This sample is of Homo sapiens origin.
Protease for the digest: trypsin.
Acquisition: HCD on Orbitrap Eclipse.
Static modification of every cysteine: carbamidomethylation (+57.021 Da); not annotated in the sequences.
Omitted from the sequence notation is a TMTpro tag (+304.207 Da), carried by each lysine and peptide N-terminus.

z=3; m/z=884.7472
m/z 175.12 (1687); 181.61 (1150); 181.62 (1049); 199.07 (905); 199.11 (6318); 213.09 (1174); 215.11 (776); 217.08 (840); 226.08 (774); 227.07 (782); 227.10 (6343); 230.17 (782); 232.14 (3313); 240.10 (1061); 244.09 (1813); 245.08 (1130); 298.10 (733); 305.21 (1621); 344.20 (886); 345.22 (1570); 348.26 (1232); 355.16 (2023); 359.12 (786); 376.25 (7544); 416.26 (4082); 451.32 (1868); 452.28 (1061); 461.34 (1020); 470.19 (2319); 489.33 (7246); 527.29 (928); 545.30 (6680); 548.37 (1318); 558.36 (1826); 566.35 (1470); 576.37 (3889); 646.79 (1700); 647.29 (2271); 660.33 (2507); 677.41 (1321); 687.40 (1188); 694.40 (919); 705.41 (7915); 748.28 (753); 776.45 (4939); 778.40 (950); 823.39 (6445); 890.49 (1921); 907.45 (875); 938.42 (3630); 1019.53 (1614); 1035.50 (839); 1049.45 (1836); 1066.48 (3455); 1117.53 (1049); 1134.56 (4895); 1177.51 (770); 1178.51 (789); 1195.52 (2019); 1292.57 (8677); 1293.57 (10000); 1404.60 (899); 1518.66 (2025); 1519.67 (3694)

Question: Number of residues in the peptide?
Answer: Residue count: 21.

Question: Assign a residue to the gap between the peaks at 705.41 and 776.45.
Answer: For a gap of 71.04, the match is alanine (A), with residue mass 71.04.

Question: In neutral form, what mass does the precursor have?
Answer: A neutral mass of 2651.220 Da follows from (m/z − 1.00728) × 3.

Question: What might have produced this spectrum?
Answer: AISEANEDPEPEQDYDEALGR
How sure: firm

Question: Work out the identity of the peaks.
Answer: 175.12 y1+; 232.14 y2+; 345.22 y3+; 416.26 y4+; 545.30 y5+; 660.33 y6+; 823.39 y7+; 938.42 y8+; 1066.48 y9+; 1195.52 y10+; 1292.57 y11+; 646.79 y11++; 1518.66 y13+; 376.25 b1+; 489.33 b2+; 576.37 b3+; 705.41 b4+; 776.45 b5+; 890.49 b6+; 1019.53 b7+; 1134.56 b8+; 215.11 y2-NH3+; 527.29 y5-H2O+; 1049.45 y9-NH3+; 1177.51 y10-H2O+; 558.36 b3-H2O+; 687.40 b4-H2O+; 1117.53 b8-NH3+; 348.26 a1+; 461.34 a2+; 548.37 a3+; 677.41 a4+; 199.07 internal-SE-H2O; 199.11 internal-PE-CO; 213.09 internal-DP; 217.08 internal-SE; 226.08 internal-NE-H2O; 227.07 internal-ED-H2O; 227.10 internal-PE; 244.09 internal-NE; 245.08 internal-ED; 355.16 internal-PEQ; 359.12 internal-NED; 470.19 internal-PEQD; 748.28 internal-PEQDYD; 305.21 whole tag; 647.29 y11++ isotope; 1178.51 y10-H2O+ isotope; 1293.57 y11+ isotope; 1519.67 y13+ isotope

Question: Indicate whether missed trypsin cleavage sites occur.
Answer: Missed sites: 0.